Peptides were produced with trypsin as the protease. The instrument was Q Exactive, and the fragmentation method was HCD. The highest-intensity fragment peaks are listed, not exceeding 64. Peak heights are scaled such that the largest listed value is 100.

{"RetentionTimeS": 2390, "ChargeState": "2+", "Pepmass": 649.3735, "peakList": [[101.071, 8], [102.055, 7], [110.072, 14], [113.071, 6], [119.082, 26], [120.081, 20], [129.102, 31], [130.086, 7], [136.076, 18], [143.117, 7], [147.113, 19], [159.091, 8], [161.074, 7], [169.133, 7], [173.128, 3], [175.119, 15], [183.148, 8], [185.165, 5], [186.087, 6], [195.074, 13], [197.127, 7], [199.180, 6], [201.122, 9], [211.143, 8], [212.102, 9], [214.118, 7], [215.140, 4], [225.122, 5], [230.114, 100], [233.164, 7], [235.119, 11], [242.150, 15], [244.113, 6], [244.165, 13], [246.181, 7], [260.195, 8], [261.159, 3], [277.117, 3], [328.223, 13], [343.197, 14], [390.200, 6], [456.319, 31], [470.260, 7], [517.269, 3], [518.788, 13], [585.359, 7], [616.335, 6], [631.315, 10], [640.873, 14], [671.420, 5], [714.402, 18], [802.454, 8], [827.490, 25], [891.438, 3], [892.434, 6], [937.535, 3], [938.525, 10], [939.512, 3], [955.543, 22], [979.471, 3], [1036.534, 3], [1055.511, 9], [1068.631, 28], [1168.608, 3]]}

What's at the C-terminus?
K, lysine.

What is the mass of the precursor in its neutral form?
1296.732 Da, calculated as (m/z − 1.00728) × 2.

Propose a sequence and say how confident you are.
TQIQIEEPLVK
Probability: 0.99

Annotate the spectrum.
ion	m/z
Imm-Q	101.071
Imm-E	102.055
y1-18	129.102
y1-17	130.086
y1	147.113
internal PL-28	183.148
internal PL	211.143
b2-18	212.102
b2	230.114
internal QI	242.150
y2	246.181
b3	343.197
y4	456.319
y5	585.359
y6	714.402
y7	827.490
y8-18	937.535
y8-17	938.525
y8	955.543
y9	1068.631

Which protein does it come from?
Ankyrin-2 (PSYICH_LOCUS9290, A0A9P0CU19), residues 5702 to 5712.

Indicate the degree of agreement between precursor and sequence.
Referenced to the computed m/z of 649.3717, the error is +2.7 ppm.

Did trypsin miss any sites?
No missed sites.